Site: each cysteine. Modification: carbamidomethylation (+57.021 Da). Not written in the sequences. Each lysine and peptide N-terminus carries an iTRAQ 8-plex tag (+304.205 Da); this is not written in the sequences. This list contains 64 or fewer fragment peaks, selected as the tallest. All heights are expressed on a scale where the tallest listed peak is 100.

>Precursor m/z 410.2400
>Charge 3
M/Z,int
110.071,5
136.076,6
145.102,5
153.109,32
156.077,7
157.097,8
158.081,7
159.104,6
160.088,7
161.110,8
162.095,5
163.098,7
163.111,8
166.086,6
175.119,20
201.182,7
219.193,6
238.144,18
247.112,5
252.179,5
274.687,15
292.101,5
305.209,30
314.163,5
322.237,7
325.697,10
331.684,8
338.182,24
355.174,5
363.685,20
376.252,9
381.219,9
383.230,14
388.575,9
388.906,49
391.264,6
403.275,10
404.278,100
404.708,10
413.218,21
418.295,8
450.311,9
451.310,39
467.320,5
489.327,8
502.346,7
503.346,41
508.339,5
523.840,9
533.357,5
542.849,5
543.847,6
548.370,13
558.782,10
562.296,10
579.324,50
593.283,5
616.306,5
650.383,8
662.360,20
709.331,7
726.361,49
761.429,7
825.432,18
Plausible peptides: {"VVM(+15.99)QLYR": 0.98}
Modifications: oxidation on M3 | Chemical formula: C48[13C]7H93N14[15N]O14S | Mass error: +2.4 ppm | Matched intensity: 54% | Backbone bonds with an ion: 5 of 6 | From protein: peptidylprolyl isomerase (PTTT1_LOCUS36602, A0A8J9X4R7) | Protein positions: 331-337 | Species: Phaeodactylum tricornutum | Residues the ladder does not order: Q4-L5
Peak annotations: 136.076 (Y immonium), 175.119 (y1+), 247.112 (internal-VM(+15.99)), 331.684 (y5-CH4SO++), 338.182 (y2+), 355.174 (y5-NH3++), 363.685 (y5++), 381.219 (y6-CH4SO++), 388.906 (precursor-CH4SO+++), 404.278 (b1+), 404.708 (y6-NH3++), 413.218 (y6++), 503.346 (b2+), 562.296 (y4-NH3+), 579.324 (y4+), 650.383 (b3+), 662.360 (y5-CH4SO+), 709.331 (y5-NH3+), 726.361 (y5+), 761.429 (y6-CH4SO+), 825.432 (y6+)

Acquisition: Biological source: Phaeodactylum tricornutum. Conditions of this sample: material: cells. Digestion: trypsin. Spectrometer: LTQ Orbitrap Velos.